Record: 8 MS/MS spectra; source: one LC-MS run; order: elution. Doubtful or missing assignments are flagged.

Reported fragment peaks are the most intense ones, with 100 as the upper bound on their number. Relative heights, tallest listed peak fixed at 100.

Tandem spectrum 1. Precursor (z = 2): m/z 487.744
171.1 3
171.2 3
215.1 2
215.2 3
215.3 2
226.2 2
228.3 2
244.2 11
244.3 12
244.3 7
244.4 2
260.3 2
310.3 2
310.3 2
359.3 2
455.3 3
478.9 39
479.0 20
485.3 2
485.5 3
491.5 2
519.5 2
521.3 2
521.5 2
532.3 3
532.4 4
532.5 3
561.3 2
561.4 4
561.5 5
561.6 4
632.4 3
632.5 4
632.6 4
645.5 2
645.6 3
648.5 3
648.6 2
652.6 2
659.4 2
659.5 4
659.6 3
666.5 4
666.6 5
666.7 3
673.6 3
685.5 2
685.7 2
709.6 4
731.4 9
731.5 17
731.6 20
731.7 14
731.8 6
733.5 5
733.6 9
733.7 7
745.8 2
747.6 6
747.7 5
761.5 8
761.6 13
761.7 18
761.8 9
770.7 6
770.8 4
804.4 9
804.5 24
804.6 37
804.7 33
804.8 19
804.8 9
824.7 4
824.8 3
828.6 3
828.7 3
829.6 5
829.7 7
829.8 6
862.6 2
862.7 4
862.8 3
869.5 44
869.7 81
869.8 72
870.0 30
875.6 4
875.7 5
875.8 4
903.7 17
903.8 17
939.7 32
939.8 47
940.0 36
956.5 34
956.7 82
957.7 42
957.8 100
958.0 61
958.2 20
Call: GIGDATTDPK (confidence 30%) or other (confidence 70%)
Peak annotations: y2 (244.3), y3 (359.3), y5 (561.5), y6 (632.5), y7 (747.6), y8 (804.6), b3 (228.3), b8 (731.6), b9 (828.7), parent-H2O(2+) (478.9)

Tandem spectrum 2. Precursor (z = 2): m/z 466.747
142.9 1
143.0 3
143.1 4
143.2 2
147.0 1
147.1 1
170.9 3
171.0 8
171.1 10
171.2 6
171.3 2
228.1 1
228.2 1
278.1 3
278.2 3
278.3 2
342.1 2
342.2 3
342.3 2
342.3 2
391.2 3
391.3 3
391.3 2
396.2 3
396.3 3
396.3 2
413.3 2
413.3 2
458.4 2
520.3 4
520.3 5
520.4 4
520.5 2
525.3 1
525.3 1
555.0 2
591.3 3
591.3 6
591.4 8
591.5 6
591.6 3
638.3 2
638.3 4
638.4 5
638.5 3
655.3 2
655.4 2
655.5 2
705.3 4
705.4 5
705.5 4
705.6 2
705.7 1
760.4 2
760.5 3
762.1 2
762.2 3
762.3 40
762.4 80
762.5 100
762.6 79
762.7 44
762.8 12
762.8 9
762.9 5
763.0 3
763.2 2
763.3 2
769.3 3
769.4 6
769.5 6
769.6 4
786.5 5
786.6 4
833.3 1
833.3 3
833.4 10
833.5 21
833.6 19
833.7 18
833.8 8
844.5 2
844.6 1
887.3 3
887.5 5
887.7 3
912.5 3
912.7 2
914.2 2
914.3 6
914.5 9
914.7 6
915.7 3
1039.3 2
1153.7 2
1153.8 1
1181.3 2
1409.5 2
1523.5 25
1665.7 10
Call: VAGNAEIMK (confidence 90%)
Calculated mass: 931.4797 Da
Explained intensity: 25%
Peak annotations: y2 (278.2), y3 (391.3), y4 (520.3), y5 (591.4), y6 (705.4), y7 (762.5), y8 (833.5), b2 (171.1), b4 (342.2), b5 (413.3), b7 (655.5), b8 (786.5), b5-NH3 (396.3), b7-NH3 (638.4), b8-NH3 (769.5), a2 (143.1)

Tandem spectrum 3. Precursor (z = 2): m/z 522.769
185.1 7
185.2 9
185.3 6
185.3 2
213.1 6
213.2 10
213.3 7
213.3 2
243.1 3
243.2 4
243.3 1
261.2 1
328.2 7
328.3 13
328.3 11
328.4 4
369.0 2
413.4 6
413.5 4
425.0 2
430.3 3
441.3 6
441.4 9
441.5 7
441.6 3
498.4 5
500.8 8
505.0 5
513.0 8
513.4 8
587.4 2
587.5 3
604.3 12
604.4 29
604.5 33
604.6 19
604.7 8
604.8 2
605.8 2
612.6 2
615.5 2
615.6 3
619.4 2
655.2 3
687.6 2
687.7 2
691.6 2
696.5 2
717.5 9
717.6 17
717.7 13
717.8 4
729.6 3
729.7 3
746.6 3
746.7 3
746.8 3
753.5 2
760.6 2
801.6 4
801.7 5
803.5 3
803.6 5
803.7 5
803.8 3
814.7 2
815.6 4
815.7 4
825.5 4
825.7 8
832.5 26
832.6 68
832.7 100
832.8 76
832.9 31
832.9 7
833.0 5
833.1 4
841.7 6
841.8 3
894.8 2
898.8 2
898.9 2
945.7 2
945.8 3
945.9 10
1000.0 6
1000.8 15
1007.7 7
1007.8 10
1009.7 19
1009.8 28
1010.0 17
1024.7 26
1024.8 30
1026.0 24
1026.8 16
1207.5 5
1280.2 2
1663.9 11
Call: VIDLGNNDGK (confidence 90%)
Calculated mass: 1043.5247 Da
Explained intensity: 24%
Peak annotations: y6 (604.5), y7 (717.6), y8 (832.7), y9 (945.9), b2 (213.2), b3 (328.3), b4 (441.4), b5 (498.4), b6 (612.6), b8 (841.7), b9 (898.8), y6-NH3 (587.5), y8-H2O (814.7), y8-NH3 (815.7), a2 (185.2), a4 (413.4)

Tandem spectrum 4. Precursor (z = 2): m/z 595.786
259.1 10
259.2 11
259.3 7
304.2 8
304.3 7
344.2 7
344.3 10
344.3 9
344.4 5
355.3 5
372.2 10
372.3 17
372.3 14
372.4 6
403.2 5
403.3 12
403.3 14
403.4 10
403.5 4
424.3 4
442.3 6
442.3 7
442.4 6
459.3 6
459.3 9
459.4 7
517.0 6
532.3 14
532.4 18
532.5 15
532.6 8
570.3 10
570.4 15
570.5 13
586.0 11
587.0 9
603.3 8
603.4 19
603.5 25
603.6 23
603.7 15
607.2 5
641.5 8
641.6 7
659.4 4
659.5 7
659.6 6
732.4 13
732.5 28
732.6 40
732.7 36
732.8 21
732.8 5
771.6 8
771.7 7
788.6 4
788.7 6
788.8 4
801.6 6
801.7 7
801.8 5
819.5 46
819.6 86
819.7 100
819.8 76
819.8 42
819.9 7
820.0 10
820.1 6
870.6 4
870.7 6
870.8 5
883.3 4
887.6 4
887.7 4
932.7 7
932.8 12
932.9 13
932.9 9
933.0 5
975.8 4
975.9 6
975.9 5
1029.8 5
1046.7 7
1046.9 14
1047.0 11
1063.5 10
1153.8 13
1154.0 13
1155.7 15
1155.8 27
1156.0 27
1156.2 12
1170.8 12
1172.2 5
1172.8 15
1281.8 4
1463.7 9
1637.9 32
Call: SGNLSEAEVER (confidence 90%)
Calculated mass: 1189.5575 Da
Explained intensity: 26%
Peak annotations: y2 (304.3), y3 (403.3), y4 (532.4), y5 (603.5), y6 (732.6), y7 (819.7), y8 (932.9), y9 (1046.9), b3 (259.2), b4 (372.3), b5 (459.3), b7 (659.5), b8 (788.7), b9 (887.7), y7-H2O (801.7), y9-NH3 (1029.8), b4-NH3 (355.3), b5-NH3 (442.3), b6-H2O (570.4), b7-H2O (641.5), b8-NH3 (771.6), b9-NH3 (870.7), a4 (344.3)

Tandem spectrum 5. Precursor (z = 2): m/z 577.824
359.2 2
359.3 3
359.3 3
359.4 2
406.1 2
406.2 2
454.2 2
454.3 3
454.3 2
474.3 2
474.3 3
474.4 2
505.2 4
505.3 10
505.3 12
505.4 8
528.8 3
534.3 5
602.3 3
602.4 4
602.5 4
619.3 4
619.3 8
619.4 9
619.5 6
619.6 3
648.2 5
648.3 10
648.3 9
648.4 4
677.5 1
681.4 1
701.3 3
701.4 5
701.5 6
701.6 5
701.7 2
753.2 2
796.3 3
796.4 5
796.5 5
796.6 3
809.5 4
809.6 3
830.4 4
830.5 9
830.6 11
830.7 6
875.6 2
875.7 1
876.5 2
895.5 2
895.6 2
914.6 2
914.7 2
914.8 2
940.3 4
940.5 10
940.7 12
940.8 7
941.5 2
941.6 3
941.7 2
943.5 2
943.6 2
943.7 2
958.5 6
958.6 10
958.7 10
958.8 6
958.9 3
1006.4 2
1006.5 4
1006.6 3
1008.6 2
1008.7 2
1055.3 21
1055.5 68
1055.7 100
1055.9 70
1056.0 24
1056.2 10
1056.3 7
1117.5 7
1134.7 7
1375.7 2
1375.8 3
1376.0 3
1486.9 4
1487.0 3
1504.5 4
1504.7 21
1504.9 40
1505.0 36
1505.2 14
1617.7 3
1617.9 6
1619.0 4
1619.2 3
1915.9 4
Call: VPQEVQDVLK (confidence 90%)
Calculated mass: 1153.6343 Da
Explained intensity: 21%
Peak annotations: y3 (359.3), y4 (474.3), y5 (602.4), y6 (701.5), y7 (830.6), y8 (958.6), y9 (1055.7), b4 (454.3), b6 (681.4), b7 (796.5), b8 (895.6), b9 (1008.7), y8-H2O (940.7)

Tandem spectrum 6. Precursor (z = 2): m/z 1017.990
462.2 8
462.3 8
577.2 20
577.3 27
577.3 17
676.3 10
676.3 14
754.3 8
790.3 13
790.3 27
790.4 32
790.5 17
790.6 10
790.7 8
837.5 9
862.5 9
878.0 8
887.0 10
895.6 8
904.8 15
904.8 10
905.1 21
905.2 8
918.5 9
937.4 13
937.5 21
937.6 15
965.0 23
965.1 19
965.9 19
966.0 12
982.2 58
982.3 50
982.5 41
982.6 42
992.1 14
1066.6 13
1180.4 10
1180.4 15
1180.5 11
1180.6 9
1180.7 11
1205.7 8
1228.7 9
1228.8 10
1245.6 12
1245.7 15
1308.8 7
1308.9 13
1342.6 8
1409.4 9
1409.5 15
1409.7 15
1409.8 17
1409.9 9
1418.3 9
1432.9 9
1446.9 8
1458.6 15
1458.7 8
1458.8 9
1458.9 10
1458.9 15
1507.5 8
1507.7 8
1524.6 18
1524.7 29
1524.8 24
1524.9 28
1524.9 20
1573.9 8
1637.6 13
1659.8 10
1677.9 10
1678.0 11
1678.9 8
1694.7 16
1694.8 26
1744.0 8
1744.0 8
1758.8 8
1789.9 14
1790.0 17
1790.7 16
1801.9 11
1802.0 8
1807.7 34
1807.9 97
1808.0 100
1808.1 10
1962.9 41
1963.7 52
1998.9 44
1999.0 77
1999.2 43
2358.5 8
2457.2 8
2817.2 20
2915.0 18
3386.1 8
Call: NIIGLDTQNEFNVDNNSK (confidence 99%)
Calculated mass: 2033.9654 Da
Explained intensity: 25%
Peak annotations: y4 (462.2), y5 (577.3), y6 (676.3), y7 (790.4), y8 (937.5), y9 (1066.6), y10 (1180.4), y11 (1308.9), y12 (1409.8), y13 (1524.7), y14 (1637.6), y15 (1694.8), y16 (1808.0), y16(2+) (904.8), b11 (1245.7), b13 (1458.9), b14 (1573.9), b16 (1801.9), y13-NH3 (1507.7), y15-NH3 (1677.9), y16-H2O (1789.9), y16-H2O(2+) (895.6), b8-H2O (837.5), b11-NH3 (1228.7), b12-NH3 (1342.6)

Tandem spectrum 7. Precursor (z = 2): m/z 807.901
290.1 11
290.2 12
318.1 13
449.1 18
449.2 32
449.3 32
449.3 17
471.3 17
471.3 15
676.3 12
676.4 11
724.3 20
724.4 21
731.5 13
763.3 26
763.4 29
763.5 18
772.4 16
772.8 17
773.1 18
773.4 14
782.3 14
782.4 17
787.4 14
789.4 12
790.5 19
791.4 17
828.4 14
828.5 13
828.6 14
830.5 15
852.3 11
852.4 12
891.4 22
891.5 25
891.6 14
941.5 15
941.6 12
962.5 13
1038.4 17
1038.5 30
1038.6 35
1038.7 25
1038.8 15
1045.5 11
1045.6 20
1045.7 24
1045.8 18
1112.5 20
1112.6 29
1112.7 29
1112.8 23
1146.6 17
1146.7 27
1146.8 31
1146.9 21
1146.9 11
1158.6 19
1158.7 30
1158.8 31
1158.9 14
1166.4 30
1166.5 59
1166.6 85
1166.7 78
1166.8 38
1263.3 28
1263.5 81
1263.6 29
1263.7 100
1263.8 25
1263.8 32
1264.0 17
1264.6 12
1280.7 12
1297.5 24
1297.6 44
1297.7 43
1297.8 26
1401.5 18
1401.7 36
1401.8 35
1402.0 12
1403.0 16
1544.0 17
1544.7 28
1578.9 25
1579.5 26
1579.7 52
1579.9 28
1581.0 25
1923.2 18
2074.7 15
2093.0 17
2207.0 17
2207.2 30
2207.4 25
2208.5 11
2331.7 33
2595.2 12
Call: [Carbamidomethyl]-FLMQFQSNISQSK (confidence 35%) or other (confidence 65%)
Peak annotations: y6 (676.3), y7 (763.4), y8 (891.5), y9 (1038.6), y10 (1166.6), y11 (1297.6), b2 (318.1), b5 (724.4), b6 (852.4), y11-NH3 (1280.7), a2 (290.2), y4 or b3 (449.1)

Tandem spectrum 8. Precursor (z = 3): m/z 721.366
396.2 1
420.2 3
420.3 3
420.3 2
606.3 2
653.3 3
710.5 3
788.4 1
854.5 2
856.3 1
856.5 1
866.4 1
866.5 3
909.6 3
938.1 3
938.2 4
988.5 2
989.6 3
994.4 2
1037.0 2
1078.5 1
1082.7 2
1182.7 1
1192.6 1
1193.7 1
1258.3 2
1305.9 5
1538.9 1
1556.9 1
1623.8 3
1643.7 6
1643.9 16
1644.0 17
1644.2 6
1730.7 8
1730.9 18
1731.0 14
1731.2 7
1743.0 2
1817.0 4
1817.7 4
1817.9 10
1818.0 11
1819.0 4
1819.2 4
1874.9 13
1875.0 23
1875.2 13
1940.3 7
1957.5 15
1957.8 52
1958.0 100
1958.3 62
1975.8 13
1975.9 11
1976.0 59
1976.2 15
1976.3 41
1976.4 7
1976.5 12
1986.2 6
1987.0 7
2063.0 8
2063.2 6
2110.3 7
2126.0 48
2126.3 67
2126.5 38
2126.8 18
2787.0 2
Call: VSTGSSGNNYLILHLADSTGR (confidence 99%)
Calculated mass: 2161.0764 Da
Explained intensity: 19%
Peak annotations: y4 (420.3), y6 (606.3), y8 (856.5), y10 (1082.7), y15 (1644.0), y16 (1730.9), y17 (1818.0), y17(2+) (909.6), y18 (1875.0), y18(2+) (938.2), y19 (1976.0), y20 (2063.0), b15 (1556.9), b17 (1743.0), y17 M+1 (1819.0)

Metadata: Organisms in this study: Mycoplasmoides genitalium G37 and Mycoplasma mycoides subsp. capri str. GM12. Stationary-phase cells grown in SP4 with maltose, PBS-washed, osmotically lysed, membranes pelleted at 36,000 x g; Rapigest, reduction/alkylation, trypsin/Lys-C digest, C18 cleanup; nanoLC C18 on Orbitrap Velos Pro, top-18 CID DDA. Protein cleavage by trypsin. Spectrometer: LTQ Orbitrap Velos Pro. The fragment scans are low resolution (about ±0.5 m/z).